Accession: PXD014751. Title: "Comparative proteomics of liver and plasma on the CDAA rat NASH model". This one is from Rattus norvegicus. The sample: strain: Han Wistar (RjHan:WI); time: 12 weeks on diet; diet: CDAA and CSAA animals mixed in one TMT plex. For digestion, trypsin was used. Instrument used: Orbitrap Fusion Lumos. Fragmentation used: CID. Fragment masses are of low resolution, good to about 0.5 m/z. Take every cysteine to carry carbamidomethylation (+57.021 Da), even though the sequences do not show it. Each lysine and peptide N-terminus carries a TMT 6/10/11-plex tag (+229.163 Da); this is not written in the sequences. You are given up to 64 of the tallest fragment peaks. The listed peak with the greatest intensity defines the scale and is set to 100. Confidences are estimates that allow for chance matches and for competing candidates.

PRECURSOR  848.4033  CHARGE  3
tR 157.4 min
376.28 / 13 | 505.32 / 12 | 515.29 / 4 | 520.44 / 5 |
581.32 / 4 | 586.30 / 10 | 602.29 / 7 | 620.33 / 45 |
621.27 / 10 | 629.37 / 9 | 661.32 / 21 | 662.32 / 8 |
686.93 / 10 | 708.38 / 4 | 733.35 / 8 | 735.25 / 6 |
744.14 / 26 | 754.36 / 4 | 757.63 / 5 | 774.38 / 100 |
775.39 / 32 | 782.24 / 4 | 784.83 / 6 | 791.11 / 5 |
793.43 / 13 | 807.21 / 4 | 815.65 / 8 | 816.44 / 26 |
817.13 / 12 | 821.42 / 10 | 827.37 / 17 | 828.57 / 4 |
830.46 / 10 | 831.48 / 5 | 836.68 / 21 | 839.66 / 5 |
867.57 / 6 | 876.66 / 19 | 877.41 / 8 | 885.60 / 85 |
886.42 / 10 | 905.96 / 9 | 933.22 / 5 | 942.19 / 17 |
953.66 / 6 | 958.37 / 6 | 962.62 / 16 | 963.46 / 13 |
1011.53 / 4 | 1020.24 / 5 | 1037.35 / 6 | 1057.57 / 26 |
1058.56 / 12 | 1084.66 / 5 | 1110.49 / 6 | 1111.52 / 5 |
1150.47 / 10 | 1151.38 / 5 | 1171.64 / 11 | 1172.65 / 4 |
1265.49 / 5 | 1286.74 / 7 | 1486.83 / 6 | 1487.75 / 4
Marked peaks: 376.28 -> y1 +K, 505.32 -> y2 +E, 620.33 -> y3 +D, 733.35 -> y4 +I, 963.46 -> y6 +DD, 1110.49 -> y7 +M(ox), 629.37 -> y8^2 +M(ox), 686.93 -> y9^2 +D, 744.14 -> y10^2 +N, 793.43 -> y11^2 +V, 836.68 -> y12^2 +S, 885.60 -> y13^2 +P, 942.19 -> y14^2 +L, 661.32 -> b4, 774.38 -> b5 +L, 958.37 -> b7 +PS, 1057.57 -> b8 +V, 1171.64 -> b9 +N, 586.30 -> b9^2, 1286.74 -> b10 +D, 905.96 -> b14^2, 962.62 -> b15^2 +I, 1084.66 -> b17^2 +DE, 602.29 -> y3-H2O, 830.46 -> y5-H2O, 708.38 -> b11-H2O^2, 621.27 -> y3 iso1, 662.32 -> b4 iso1, 775.39 -> b5 iso1, 1058.56 -> b8 iso1, 1111.52 -> y7 iso1, 1172.65 -> b9 iso1
Candidate: GTCILPSVNDM(ox)M(ox)DDIDEK (prob. 99%)
Formula: C99[13C]8H177N23[15N]2O39S3; Theoretical neutral mass: 2542.2007 Da; Explained intensity: 71%; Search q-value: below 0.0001; Protein: Flavin-containing monooxygenase 3 (Fmo3, Q9EQ76); Position in protein: 395-412; Species: Rattus norvegicus; Order taken from the database: G1-I4